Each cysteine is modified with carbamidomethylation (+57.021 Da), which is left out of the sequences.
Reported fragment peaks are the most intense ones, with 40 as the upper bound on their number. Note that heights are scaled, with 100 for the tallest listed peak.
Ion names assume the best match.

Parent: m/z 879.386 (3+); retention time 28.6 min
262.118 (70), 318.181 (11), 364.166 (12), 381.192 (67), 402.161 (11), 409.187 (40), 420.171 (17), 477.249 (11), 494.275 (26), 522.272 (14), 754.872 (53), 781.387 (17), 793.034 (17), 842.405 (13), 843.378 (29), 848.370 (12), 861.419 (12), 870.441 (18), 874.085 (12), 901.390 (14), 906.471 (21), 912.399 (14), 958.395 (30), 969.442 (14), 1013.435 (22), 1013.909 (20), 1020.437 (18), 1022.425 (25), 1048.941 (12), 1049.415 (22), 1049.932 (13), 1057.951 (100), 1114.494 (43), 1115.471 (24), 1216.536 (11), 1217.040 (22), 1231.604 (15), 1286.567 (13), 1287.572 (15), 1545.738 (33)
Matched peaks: 262.118 b3+, 318.181 GFI internal, 381.192 a4+, 402.161 y4-H2O+, 409.187 b4+, 420.171 y4+, 494.275 a5+, 522.272 b5+, 842.405 y8+, 843.378 y16++, 958.395 y18++, 1013.435 y19-H2O++, 1013.909 y19-NH3++, 1022.425 y19++, 1048.941 y20-H2O++, 1049.415 y20-NH3++, 1057.951 y20++, 1114.494 y21++, 1216.536 y23++, 1217.040 y23++ 13C, 1286.567 y11+, 1287.572 y11+ 13C
Assignment: GFGFIAQDDGGADVFCHHTAIQTDG
Probability correct: 90%
Modified residues: only the fixed ones
Chemical formula: C114H162N32O39S
Calculated monoisotopic mass: 2635.1398 Da
Share of listed intensity explained: 66%
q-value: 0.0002
Protein: Cold-shock protein CspA (cspA, Q1DBV4)
Termini: one end was not made by the enzyme

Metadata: Sample source (organism): Myxococcus xanthus DK 1622. Recorded for this sample: strain: DK1622 background; material: cells. Digestion of the proteins employed trypsin. Mass spectrometer: Orbitrap Exploris 480. Fragmentation method: HCD.